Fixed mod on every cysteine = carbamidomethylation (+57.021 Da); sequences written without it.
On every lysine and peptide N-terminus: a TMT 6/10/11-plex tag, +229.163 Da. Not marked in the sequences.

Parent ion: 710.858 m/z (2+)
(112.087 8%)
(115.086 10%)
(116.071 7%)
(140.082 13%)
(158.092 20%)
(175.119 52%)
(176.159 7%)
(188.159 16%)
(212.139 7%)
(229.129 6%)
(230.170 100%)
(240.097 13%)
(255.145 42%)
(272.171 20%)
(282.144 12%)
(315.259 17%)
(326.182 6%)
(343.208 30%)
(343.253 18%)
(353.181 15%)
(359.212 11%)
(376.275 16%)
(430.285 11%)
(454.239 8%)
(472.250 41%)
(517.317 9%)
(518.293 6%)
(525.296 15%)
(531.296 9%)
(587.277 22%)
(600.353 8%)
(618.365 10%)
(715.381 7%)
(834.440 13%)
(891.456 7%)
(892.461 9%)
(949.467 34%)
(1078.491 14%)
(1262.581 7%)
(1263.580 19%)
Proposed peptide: LSSTTDDEAPR
Reliability: very strong
Modifications: only the fixed ones | Explained intensity: 68% | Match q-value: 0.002 | Taxon: Homo sapiens | Observed mass: 1419.701 Da | Cleavage: one end was not made by the enzyme | Order not shown by the fragments: T5-D6
Peak identities: 230.17 tag ion, 175.12 y1, 255.15 y2-NH3, 472.25 y4, 949.47 b7, 343.21 y3, 587.28 y5, 272.17 y2, 158.09 y1-NH3, 343.25 b1, 315.26 a1, 834.44 b6, 430.29 b2, 618.37 b4, 517.32 b3, 112.09 immonium R-NH3, 454.24 y4-H2O, 600.35 b4-H2O, 326.18 y3-NH3

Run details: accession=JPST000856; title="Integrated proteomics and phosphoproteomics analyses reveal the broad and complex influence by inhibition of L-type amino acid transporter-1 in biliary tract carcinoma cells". The sample originates from Homo sapiens. Sample conditions: strain: KKU-213; material: biliary tract cancer cells; extract: whole proteome. Proteolysis was carried out with trypsin. The mass spectrometer used for acquisition was Q Exactive.